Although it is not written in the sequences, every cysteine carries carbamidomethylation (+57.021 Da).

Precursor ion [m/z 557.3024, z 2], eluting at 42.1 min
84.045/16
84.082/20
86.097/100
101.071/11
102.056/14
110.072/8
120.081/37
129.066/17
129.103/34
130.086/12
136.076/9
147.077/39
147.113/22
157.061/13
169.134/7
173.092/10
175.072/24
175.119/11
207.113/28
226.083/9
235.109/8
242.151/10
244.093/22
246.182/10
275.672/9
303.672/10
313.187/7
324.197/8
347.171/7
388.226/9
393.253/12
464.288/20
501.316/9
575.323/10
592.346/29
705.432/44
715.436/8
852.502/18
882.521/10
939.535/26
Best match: SSSFIQAFVK (99%)
Mods: none
Calculated mass: 1112.5866 Da
Mass error: +3.3 ppm
Share of listed intensity explained: 80%
Precursor neutral mass: 1112.590 Da
Annotated peaks: 84.05 [Q-NH3 immonium], 84.08 [K-NH3 immonium], 86.10 [L/I immonium], 101.07 [Q immonium], 120.08 [F immonium], 129.10 [y1-H2O], 130.09 [y1-NH3], 147.08 [a2], 147.11 [y1], 157.06 [b2-H2O], 175.07 [b2], 207.11 [int(SF-CO)], 235.11 [int(SF)], 242.15 [int(IQ)], 244.09 [b3-H2O], 246.18 [y2], 313.19 [int(IQA)], 347.17 [int(QAF)], 393.25 [y3], 464.29 [y4], 575.32 [y5-NH3], 592.35 [y5], 705.43 [y6], 852.50 [y7], 939.54 [y8]

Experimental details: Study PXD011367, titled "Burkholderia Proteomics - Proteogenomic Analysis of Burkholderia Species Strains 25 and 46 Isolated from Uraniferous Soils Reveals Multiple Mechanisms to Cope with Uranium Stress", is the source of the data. The sample analysed here came from Burkholderia sp. H5.7(2011). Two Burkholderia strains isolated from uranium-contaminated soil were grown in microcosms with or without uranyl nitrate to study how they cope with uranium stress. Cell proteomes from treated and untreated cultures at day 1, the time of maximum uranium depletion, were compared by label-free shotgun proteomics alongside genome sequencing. Conditions of this sample: strain: SRS-46; genome: SAMN08567954; material: cells; treatment: uranyl nitrate; dose: 1000 µM uranium; time: 1 day; medium: 4 M medium with 0.04% yeast extract. The enzyme used for digestion was trypsin. Instrument | Q Exactive.